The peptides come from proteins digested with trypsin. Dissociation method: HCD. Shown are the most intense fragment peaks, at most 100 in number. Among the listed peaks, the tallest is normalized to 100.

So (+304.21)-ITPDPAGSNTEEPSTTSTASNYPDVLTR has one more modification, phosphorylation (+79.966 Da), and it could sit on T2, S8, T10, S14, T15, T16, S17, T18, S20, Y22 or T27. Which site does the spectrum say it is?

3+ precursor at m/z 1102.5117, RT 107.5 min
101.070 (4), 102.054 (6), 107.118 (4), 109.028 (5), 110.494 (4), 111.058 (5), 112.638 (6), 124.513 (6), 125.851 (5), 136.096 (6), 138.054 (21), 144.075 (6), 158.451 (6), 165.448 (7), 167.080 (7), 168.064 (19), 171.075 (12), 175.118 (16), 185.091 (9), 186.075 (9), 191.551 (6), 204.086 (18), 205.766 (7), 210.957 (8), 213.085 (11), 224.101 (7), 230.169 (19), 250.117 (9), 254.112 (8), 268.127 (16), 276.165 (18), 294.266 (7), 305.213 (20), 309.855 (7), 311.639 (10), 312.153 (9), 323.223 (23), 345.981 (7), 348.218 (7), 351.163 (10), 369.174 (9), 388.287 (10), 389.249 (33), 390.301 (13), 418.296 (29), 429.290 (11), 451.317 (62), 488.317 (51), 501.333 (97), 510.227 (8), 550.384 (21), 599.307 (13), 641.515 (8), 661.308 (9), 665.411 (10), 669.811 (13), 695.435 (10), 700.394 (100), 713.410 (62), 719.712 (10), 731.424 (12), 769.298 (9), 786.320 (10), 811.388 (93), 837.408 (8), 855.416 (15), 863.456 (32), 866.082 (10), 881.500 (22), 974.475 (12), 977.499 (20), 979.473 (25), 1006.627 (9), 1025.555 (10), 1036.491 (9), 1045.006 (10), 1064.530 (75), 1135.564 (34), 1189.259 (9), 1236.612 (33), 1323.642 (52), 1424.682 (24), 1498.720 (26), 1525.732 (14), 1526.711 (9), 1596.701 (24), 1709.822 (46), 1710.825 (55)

The modification is placed on T2, which gives (+304.21)-IT(+79.97)PDPAGSNTEEPSTTSTASNYPDVLTR. The ions b2+ at 599.307, b4+ at 811.388 and b6+ at 979.473 fit T2 and not S8. b2+ at 599.307, b4+ at 811.388 and b6+ at 979.473 will fit T2 but will not fit T10. b4+ at 811.388, b6+ at 979.473 and y16+ at 1709.822 will fit T2 but will not fit S14.

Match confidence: 99%
Peak annotations:
imm(E) 102.054
internal PS-H2O 167.080
y1+ 175.118
internal PS 185.091
internal PD 213.085
y2+ 276.165
whole tag 305.213
internal PDV 312.153
y3+ 389.249
a1+ 390.301
b1+ 418.296
y4+ 488.317
b2-H3PO4+ 501.333
b2+ 599.307
y6+ 700.394
b4-H3PO4+ 713.410
b4+ 811.388
y16++ 855.416
y7+ 863.456
b6-H3PO4+ 881.500
y8+ 977.499
b6+ 979.473
b8-H3PO4+ 1025.555
b7+ 1036.491
y9+ 1064.530
y10+ 1135.564
y11+ 1236.612
y12+ 1323.642
y13+ 1424.682
b12-H3PO4+ 1498.720
y14+ 1525.732
b12+ 1596.701
y16+ 1709.822
y16+ 13C 1710.825